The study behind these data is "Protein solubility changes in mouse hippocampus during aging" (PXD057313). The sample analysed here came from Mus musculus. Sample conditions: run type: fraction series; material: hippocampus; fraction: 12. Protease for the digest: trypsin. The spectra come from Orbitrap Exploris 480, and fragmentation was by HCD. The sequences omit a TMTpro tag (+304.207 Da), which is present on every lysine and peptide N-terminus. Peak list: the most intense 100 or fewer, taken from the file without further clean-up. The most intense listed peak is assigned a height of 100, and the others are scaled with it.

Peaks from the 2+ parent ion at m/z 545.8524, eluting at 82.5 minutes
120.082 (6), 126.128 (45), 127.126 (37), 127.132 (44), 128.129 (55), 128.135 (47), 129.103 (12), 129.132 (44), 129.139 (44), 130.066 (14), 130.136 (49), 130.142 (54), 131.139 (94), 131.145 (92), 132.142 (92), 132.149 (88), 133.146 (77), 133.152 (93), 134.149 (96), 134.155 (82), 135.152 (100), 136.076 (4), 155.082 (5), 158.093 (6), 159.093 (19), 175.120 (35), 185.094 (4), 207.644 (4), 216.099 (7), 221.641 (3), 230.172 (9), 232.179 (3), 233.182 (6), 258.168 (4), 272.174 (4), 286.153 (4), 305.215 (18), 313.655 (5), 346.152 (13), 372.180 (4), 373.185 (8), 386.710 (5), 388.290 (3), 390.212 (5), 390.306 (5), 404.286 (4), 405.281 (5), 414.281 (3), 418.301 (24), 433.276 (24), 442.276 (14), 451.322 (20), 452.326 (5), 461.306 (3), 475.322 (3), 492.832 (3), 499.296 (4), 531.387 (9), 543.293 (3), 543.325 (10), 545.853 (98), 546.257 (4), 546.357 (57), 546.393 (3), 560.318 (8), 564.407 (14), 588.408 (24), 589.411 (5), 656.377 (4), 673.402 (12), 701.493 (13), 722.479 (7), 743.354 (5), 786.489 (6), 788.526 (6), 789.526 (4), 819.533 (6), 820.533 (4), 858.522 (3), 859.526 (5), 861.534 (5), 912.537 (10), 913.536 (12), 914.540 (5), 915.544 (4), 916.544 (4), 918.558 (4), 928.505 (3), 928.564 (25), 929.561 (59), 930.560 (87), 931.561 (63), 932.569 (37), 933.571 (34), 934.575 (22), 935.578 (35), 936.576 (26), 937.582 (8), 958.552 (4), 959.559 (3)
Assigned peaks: 175.12: y1 +R, 390.21: y3 +SQ, 560.32: y5 +GI, 673.40: y6 +I, 418.30: b1 +L, 531.39: b2 +I, 588.41: b3 +G, 701.49: b4 +I, 788.53: b5 +S, 158.09: y1-NH3, 286.15: y2-NH3, 373.19: y3-NH3, 543.29: y5-NH3, 656.38: y6-NH3, 390.31: a1, 545.85: precursor++, 305.22: cleaved tag, 126.13: reporter, 127.13: reporter, 127.13: reporter, 128.13: reporter, 128.14: reporter, 129.13: reporter, 129.14: reporter, 130.14: reporter, 130.14: reporter, 131.14: reporter, 131.15: reporter, 132.14: reporter, 132.15: reporter, 133.15: reporter, 133.15: reporter, 134.15: reporter, 134.16: reporter, 135.15: reporter, 546.36: precursor++ 13C, 589.41: b3 13C, 789.53: b5 13C
Peptide: LIGISQR
Est. probability: 0.45
Close rivals: LLGLSQR [0.45]
The I/L forms fit the peaks equally well.
Measured neutral mass: 1089.690 Da